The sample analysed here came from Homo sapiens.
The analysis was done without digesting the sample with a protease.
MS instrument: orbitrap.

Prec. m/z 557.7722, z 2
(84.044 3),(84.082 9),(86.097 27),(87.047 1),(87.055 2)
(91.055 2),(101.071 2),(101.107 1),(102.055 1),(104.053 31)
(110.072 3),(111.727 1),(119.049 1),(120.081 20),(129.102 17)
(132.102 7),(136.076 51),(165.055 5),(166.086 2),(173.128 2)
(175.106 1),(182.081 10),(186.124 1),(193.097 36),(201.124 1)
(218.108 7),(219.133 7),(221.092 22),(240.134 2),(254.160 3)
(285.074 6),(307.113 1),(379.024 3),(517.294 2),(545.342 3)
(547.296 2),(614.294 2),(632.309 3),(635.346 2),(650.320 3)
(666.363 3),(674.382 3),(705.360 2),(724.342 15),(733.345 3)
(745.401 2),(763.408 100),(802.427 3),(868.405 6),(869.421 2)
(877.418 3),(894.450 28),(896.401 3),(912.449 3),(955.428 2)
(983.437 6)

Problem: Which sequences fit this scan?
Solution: GYMPRQYSL
Chance of being right: 0.99
Close rivals: nothing close

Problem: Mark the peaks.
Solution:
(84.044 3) imm(Q-NH3),(84.082 9) unknown,(86.097 27) imm(L/I),(87.047 1) unknown,(87.055 2) unknown
(91.055 2) unknown,(101.071 2) imm(Q),(101.107 1) unknown,(102.055 1) unknown,(104.053 31) imm(M)
(110.072 3) unknown,(111.727 1) unknown,(119.049 1) unknown,(120.081 20) unknown,(129.102 17) unknown
(132.102 7) y1,(136.076 51) imm(Y),(165.055 5) unknown,(166.086 2) unknown,(173.128 2) unknown
(175.106 1) unknown,(182.081 10) unknown,(186.124 1) unknown,(193.097 36) a2,(201.124 1) y2-H2O
(218.108 7) unknown,(219.133 7) y2,(221.092 22) b2,(240.134 2) unknown,(254.160 3) internal-PR
(285.074 6) unknown,(307.113 1) unknown,(379.024 3) unknown,(517.294 2) unknown,(545.342 3) unknown
(547.296 2) unknown,(614.294 2) unknown,(632.309 3) unknown,(635.346 2) unknown,(650.320 3) unknown
(666.363 3) y5,(674.382 3) unknown,(705.360 2) unknown,(724.342 15) unknown,(733.345 3) b6
(745.401 2) y6-H2O,(763.408 100) y6,(802.427 3) unknown,(868.405 6) unknown,(869.421 2) unknown
(877.418 3) y7-NH3,(894.450 28) y7,(896.401 3) b7,(912.449 3) unknown,(955.428 2) unknown
(983.437 6) b8

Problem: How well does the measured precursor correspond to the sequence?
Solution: Referenced to the computed m/z of 557.7711, the error is +1.9 ppm.

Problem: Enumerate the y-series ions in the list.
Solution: y1, y2, y5, y6 and y7.

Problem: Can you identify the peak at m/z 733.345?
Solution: It is b6 at m/z 733.345: the first 6 residues (GYMPRQ), charge 1+.